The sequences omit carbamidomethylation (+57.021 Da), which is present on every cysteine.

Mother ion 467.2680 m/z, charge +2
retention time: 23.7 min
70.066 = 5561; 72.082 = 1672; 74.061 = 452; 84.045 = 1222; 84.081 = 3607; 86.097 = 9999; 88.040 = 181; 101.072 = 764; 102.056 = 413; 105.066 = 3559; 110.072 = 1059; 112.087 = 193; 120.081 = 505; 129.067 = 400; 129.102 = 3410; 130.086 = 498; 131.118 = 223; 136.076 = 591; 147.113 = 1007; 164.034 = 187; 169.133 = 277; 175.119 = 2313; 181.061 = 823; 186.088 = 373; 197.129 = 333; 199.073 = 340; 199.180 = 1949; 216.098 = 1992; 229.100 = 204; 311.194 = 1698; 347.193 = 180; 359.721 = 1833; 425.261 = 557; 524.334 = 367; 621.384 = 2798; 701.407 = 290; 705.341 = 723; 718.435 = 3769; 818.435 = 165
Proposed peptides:
1) SQPPVIHR	0.99
Molecular formula: C41H68N14O11 | Precursor mass error: +2.4 ppm | Share of listed intensity explained: 66% | Backbone bonds with an ion: 5 of 7 | Observed mass: 932.521 Da | Residues whose order the peaks leave open: S1-Q2, I6-H7
Ion assignments:
immonium L/I 86.097
immonium P 70.066
y6 718.435
y5 621.384
y1 175.119
b2 216.098
y6^2 359.721
y5^2 311.194
immonium V 72.082
immonium Q-17 84.045
immonium H 110.072
immonium Q 101.072
y3 425.261
y4 524.334
b2-17 199.073
internal PV 197.129
y6-17 701.407
internal PV-28 169.133
immonium R-17 112.087

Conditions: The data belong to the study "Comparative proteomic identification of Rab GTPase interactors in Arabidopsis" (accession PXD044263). In terms of species, the sample is from Arabidopsis thaliana. Cleavage enzyme: trypsin. Instrument = Q Exactive.